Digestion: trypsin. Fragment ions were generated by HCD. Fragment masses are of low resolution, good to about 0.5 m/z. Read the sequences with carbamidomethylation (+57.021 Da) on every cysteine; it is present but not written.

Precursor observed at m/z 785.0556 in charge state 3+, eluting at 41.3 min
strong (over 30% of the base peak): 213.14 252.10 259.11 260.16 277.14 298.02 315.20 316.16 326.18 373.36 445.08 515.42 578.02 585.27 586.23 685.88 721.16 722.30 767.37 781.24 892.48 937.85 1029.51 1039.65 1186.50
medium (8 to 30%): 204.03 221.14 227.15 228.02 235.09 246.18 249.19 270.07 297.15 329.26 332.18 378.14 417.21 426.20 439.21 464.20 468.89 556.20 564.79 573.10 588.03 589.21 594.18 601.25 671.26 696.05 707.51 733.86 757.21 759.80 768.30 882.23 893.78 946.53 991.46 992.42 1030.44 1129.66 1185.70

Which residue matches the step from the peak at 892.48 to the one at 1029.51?
The observed gap, 137.03, agrees with the residue mass of histidine (H), 137.06.

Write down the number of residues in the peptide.
The peptide has 21 residues.

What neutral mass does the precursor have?
(m/z − 1.00728) × 3 = 2352.145 Da.

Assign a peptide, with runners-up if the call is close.
EM(+15.99)GEQTTFEVGVHGLHPDLIK
Confidence in the match: very strong

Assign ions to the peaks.
- 260.16: y2 +IK
- 373.36: y3 +L
- 585.27: y5 +PD
- 892.48: y8 +GLH
- 1029.51: y9 +H
- 515.42: y9++
- 564.79: y10++ +V
- 1185.70: y11 +G
- 707.51: y13++ +EV
- 781.24: y14++ +F
- 882.23: y16++ +TT
- 277.14: b2 +EM(+15.99)
- 759.80: b14++
- 445.08: b4-H2O
- 573.10: b5-H2O
- 586.23: y5 M+1
- 1030.44: y9 M+1

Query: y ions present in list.
y2, y3, y5, y8, y9, y10, y11, y13, y14 and y16.